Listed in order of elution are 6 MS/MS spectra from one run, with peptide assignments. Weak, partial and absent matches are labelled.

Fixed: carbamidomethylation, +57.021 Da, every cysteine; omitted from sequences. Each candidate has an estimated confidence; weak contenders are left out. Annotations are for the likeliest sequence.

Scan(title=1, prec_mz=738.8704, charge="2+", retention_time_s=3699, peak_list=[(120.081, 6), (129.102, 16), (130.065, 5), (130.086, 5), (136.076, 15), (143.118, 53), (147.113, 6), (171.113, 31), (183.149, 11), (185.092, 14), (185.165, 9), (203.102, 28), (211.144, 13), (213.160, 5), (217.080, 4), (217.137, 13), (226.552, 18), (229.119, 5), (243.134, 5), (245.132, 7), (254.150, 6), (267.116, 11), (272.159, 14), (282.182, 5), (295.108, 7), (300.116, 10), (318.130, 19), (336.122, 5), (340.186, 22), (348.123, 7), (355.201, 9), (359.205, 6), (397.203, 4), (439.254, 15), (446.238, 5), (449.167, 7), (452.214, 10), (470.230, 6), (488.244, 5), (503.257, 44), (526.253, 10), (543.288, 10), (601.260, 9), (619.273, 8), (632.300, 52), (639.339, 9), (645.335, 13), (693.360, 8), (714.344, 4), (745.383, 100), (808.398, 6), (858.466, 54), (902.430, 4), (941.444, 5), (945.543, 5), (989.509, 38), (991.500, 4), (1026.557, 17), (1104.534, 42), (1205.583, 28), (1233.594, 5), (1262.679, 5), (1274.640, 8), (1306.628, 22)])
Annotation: 203.10 (y2 +PS) | 359.21 (y3 +R) | 446.24 (y4 +S) | 503.26 (y5 +G) | 632.30 (y6 +E) | 745.38 (y7 +I) | 858.47 (y8 +I) | 989.51 (y9 +M) | 1104.53 (y10 +D) | 1205.58 (y11 +T) | 1306.63 (y12 +T) | 171.11 (b2 +GI) | 272.16 (b3 +T) | 619.27 (b6 +TDM) | 1274.64 (b12) | 185.09 (y2-18) | 254.15 (b3-18) | 355.20 (b4-18) | 601.26 (b6-18) | 714.34 (b7-18) | 143.12 (a2) | 217.08 (TD internal) | 217.14 (MI-28 internal) | 243.13 (IE internal) | 245.13 (MI internal) | 318.13 (TTD internal) | 348.12 (TDM internal) | 449.17 (TTDM internal)
First choice: GITTDMIIEGSRPS
Confidence in the match: 99%
Calculated mass: 1475.7290 Da

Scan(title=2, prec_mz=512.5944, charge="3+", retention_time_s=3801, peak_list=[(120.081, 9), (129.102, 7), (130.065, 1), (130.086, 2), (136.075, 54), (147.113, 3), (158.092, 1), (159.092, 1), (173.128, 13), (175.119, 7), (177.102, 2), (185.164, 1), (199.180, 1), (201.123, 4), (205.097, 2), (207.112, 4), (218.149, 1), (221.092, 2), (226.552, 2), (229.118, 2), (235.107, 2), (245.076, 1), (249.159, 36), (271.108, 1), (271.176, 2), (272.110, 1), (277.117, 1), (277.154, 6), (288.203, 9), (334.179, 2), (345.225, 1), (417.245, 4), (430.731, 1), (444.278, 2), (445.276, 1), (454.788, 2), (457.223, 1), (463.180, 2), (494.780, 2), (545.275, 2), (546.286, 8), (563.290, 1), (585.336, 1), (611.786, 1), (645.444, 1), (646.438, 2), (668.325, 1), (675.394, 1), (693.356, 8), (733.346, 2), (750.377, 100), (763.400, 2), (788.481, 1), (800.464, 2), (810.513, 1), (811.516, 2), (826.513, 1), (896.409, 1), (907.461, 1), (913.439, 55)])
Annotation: 175.12 (y1 +R) | 288.20 (y2 +I) | 345.23 (y3 +G) | 563.29 (y4 +W[+31.9898]) | 907.46 (y7 +TDK) | 611.79 (y10(2+) +DEA) | 668.33 (y11(2+) +L) | 201.12 (b2 +TV) | 158.09 (y1-17) | 271.18 (y2-17) | 545.28 (y9-18(2+)) | 173.13 (a2) | 159.09 (imm(W))
First choice: TVLDEATDKW[+31.9898]GIR
Confidence in the match: 40%

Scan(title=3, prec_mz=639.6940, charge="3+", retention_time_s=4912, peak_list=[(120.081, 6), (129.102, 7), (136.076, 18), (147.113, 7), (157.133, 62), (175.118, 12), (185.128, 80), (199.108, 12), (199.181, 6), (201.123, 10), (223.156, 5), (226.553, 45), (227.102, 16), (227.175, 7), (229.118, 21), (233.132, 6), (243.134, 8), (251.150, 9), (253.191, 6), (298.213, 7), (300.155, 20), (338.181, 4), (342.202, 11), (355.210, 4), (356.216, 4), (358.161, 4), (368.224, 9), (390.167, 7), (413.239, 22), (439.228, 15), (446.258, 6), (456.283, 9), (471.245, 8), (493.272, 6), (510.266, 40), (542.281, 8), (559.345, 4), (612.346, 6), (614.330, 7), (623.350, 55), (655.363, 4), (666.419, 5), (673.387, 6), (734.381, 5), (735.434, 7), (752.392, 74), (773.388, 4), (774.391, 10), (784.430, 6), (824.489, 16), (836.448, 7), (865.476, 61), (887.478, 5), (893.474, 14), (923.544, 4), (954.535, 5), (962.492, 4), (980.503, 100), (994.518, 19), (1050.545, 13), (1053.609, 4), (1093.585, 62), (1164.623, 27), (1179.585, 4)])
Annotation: 147.11 (y1 +K) | 446.26 (y4 +DAL) | 559.35 (y5 +L) | 673.39 (y6 +N) | 836.45 (y7 +Y) | 893.47 (y8 +G) | 994.52 (y9 +T) | 1093.59 (y10 +V) | 1164.62 (y11 +A) | 456.28 (b4) | 666.42 (b6 +PI) | 824.49 (b8 +SA) | 923.54 (b9 +V) | 129.10 (y1-18) | 227.10 (b2-17) | 735.43 (b7-18) | 368.22 (b7-18(2+)) | 614.33 (b12-17(2+)) | 300.16 (LDA internal) | 413.24 (LDAL internal) | 136.08 (imm(Y))
First choice: KDVLPISAVTGYNLDALK
Confidence in the match: 99%
Calculated mass: 1916.0619 Da

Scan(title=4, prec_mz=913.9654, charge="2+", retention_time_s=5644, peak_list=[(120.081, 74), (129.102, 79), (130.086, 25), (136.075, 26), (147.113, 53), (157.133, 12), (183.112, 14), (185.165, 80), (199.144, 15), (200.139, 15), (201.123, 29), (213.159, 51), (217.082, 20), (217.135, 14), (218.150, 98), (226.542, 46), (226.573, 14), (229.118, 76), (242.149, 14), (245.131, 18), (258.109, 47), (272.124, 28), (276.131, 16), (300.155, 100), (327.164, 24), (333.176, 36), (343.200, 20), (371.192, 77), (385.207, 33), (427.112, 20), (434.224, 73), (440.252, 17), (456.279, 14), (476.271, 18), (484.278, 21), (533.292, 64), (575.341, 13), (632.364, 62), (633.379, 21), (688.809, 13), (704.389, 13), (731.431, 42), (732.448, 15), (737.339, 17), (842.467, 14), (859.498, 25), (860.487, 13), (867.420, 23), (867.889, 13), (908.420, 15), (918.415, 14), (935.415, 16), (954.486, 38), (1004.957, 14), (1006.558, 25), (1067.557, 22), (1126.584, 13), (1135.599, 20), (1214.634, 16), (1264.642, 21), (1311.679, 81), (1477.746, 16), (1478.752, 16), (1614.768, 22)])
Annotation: 147.11 (y1 +K) | 476.27 (y4 +SIE) | 575.34 (y5 +V) | 704.39 (y6 +E) | 954.49 (y8 +SY) | 1067.56 (y9 +L) | 1214.63 (y10 +F) | 1311.68 (y11 +P) | 1614.77 (y14 +GDM) | 213.16 (b2 +IV) | 385.21 (b4 +GD) | 129.10 (y1-18) | 130.09 (y1-17) | 185.17 (a2) | 272.12 (VGD internal) | 120.08 (imm(F)) | 136.08 (imm(Y))
First choice: IVGDMPFLSYEVSIEK
Confidence in the match: 99%
Calculated mass: 1825.9172 Da

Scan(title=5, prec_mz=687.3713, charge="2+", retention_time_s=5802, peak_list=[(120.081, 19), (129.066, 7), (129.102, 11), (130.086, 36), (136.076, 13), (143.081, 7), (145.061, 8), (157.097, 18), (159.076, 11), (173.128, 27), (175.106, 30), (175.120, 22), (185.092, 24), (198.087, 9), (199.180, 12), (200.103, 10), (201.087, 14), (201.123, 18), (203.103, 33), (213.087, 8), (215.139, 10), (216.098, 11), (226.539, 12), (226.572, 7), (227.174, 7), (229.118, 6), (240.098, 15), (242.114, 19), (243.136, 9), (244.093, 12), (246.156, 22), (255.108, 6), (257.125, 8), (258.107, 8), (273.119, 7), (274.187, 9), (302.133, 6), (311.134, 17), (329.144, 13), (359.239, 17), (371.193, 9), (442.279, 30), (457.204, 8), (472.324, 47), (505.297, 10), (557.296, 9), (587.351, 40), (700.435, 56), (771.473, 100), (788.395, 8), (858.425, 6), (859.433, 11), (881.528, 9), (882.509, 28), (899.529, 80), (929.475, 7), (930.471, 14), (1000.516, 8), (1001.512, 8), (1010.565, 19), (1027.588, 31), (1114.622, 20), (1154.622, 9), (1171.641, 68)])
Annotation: 175.12 (y1 +R) | 246.16 (y2 +A) | 359.24 (y3 +L) | 472.32 (y4 +L) | 587.35 (y5 +D) | 700.44 (y6 +L) | 771.47 (y7 +A) | 899.53 (y8 +Q) | 1027.59 (y9 +Q) | 1114.62 (y10 +S) | 1171.64 (y11 +G) | 203.10 (b2 +TT) | 881.53 (y8-18) | 882.51 (y8-17) | 1010.57 (y9-17) | 505.30 (y9-18(2+)) | 1154.62 (y11-17) | 185.09 (b2-18) | 242.11 (b3-18) | 329.14 (b4-18) | 457.20 (b5-18) | 175.11 (a2) | 145.06 (GS internal) | 159.08 (TG internal) | 198.09 (SQ-18 internal) | 199.18 (LL-28 internal) | 200.10 (QA internal) | 201.12 (LD-28 internal) | 216.10 (SQ internal) | 227.17 (LL internal) | 229.12 (LD internal) | 255.11 (GSQ-18 internal) | 257.13 (QQ internal) | 273.12 (GSQ internal)
First choice: TTGSQQALDLLAR
Confidence in the match: 99%
Calculated mass: 1372.7310 Da

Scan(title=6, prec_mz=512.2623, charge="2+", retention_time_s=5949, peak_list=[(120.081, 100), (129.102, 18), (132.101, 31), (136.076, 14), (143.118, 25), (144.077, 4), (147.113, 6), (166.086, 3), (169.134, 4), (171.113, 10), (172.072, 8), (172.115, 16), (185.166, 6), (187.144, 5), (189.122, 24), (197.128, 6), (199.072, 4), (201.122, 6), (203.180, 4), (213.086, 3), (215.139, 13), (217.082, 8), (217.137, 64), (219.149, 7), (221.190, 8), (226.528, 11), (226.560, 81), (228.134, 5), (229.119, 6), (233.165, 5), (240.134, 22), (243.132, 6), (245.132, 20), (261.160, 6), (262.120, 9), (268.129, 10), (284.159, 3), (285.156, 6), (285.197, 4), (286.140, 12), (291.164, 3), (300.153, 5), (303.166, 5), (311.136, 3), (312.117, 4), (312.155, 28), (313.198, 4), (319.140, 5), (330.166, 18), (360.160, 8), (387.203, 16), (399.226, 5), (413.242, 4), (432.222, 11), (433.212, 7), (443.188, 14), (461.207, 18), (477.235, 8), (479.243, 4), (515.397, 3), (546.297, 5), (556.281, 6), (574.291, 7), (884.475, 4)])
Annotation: 132.10 (y1 +L) | 189.12 (y2 +G) | 303.17 (y3 +N) | 245.13 (b2 +MI) | 360.16 (b3 +D) | 461.21 (b4 +T) | 574.29 (b5 +L) | 171.11 (y2-18) | 285.16 (y3-18) | 286.14 (y3-17) | 432.22 (y4-18) | 433.21 (y4-17) | 546.30 (y5-17) | 443.19 (b4-18) | 556.28 (b5-18) | 217.14 (a2) | 144.08 (NG-28 internal) | 172.07 (NG internal) | 187.14 (TL-28 internal) | 197.13 (TL-18 internal) | 199.07 (DT-18 internal) | 201.12 (ID-28 internal) | 215.14 (TL internal) | 217.08 (DT internal) | 229.12 (ID internal) | 233.17 (LF-28 internal) | 261.16 (LF internal) | 262.12 (FN internal) | 312.16 (IDT-18 internal) | 319.14 (FNG internal) | 330.17 (IDT internal) | 477.24 (DTLF internal) | 120.08 (imm(F))
First choice: MIDTLFNGL
Confidence in the match: 99%
Calculated mass: 1022.5107 Da

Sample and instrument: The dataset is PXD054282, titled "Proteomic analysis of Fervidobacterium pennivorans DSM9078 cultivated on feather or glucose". The sample material stems from Fervidobacterium pennivorans DSM 9078. Conditions of this sample: strain: DSM 9078; genome: CP003260. Proteolysis: trypsin. MS/MS acquired on Orbitrap Exploris 480.